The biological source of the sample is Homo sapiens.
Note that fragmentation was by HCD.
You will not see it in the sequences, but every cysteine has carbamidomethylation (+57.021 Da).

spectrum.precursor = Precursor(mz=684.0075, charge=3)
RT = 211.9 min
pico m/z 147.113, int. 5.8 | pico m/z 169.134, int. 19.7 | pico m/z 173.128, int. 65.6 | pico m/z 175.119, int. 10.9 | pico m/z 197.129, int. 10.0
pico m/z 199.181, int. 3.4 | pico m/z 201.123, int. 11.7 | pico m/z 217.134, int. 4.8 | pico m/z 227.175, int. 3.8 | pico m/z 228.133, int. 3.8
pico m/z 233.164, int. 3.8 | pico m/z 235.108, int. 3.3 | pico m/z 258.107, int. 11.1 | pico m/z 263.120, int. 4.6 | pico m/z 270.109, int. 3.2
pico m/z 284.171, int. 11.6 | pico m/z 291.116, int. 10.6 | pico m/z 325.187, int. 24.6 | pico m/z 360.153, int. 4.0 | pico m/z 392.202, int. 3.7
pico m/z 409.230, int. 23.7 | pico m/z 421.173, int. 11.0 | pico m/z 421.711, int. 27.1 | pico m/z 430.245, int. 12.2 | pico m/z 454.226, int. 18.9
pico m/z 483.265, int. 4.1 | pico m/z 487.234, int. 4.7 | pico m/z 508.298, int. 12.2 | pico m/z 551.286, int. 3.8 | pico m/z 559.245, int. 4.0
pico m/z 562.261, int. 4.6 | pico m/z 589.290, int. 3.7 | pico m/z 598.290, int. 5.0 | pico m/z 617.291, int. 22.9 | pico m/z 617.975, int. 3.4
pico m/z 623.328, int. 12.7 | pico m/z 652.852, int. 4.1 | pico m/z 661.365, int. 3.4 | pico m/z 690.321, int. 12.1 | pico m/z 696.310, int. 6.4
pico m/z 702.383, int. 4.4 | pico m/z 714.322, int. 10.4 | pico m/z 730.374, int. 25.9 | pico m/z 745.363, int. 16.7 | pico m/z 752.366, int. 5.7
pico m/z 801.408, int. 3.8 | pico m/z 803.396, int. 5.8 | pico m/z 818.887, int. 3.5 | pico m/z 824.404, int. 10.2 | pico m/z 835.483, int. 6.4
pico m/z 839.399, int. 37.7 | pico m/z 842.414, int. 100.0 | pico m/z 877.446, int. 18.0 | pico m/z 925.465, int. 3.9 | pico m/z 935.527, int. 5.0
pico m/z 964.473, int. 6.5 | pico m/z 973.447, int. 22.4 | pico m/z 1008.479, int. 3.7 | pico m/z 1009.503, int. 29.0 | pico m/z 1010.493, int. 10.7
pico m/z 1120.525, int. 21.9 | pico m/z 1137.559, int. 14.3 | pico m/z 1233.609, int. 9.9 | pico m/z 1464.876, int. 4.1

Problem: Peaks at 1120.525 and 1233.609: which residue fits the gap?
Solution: A difference of 113.084 is observed; it matches leucine or isoleucine (L/I), residue mass 113.084.

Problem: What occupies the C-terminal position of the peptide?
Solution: K (lysine).

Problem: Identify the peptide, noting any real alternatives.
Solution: SLPVQEYLFMPFDQAHK (confident)

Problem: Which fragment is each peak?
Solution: 842.414 is y7, 173.128 is a2, 421.711 is y7++, 730.374 is internal PVQEYL, 325.187 is internal PVQ, 617.291 is internal PVQEY, 973.447 is y8, 1120.525 is y9, 169.134 is internal PV-CO, 454.226 is internal PVQE, 745.363 is y6, 690.321 is y11-NH3++, 201.123 is b2, 284.171 is y2, 258.107 is internal QE, 421.173 is internal QEY, 824.404 is y7-H2O, 197.129 is internal PV, 1233.609 is y10, 696.310 is internal PFDQAH, 147.113 is y1, 598.290 is y5, 487.234 is y8++, 483.265 is y4, 360.153 is internal PFD, 228.133 is internal VQ, 392.202 is internal LFM

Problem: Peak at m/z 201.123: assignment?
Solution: For m/z 201.123, the assignment is b2: the first 2 residues (SL), charge 1+.

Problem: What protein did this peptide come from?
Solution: THO complex subunit 5 (THOC5, Q13769), residues 240 to 256.

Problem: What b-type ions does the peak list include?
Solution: b2.